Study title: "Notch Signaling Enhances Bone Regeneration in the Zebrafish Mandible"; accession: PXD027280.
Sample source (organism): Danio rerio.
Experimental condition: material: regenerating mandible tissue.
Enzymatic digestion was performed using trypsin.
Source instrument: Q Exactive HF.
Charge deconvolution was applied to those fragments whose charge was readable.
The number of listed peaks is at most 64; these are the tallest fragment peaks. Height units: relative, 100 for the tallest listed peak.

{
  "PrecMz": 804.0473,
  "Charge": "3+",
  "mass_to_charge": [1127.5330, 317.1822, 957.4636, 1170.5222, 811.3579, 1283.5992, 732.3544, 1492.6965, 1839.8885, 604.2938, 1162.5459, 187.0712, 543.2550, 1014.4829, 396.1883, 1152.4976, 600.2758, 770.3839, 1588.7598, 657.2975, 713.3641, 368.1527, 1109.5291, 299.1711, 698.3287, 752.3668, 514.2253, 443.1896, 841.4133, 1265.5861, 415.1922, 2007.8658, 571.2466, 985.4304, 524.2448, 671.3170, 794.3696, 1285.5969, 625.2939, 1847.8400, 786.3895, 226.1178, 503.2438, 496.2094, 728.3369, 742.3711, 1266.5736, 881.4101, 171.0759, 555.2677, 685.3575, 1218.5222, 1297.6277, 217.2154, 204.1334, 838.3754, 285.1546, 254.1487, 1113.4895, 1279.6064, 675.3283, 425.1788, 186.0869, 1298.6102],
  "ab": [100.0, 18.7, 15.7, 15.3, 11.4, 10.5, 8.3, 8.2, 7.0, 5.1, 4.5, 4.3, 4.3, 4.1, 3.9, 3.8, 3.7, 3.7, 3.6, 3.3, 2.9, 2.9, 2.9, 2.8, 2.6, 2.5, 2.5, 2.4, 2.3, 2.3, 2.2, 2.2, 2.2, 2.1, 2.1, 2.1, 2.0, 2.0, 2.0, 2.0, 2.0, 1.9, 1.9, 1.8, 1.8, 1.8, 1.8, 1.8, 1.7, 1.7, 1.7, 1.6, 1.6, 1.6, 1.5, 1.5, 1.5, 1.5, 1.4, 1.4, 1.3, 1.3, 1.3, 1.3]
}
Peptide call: GEQGAAGPP[Oxidation]GFQGLP[Oxidation]GPQGATGEP[Oxidation]GK
ID confidence: favoured
Measured neutral mass: 2409.120 Da
Ion assignments:
ion	m/z
int(P[Oxidation]G)	171.0759
int(QG)	186.0869
b2	187.0712
y2	204.1334
int(PQ)	226.1178
y3-H2O	299.1711
y3	317.1822
int(P[Oxidation]GPQ)	396.1883
a5	415.1922
b5-H2O	425.1788
b5	443.1896
b6-H2O	496.2094
y5	503.2438
b6	514.2253
int(P[Oxidation]GPQGA)	524.2448
a7	543.2550
y12-H2O²⁺	555.2677
b7	571.2466
int(PP[Oxidation]GFQG)	600.2758
y6	604.2938
y7	675.3283
y15²⁺	713.3641
y8	732.3544
b10	838.3754
y10	957.4636
b11	985.4304
y11	1014.4829
y12-H2O	1109.5291
b12	1113.4895
y12	1127.5330
b13-H2O	1152.4976
b13	1170.5222
b14-H2O	1265.5861
b14-NH3	1266.5736
y14-H2O	1279.6064
b14	1283.5992
y14	1297.6277
y19	1839.8885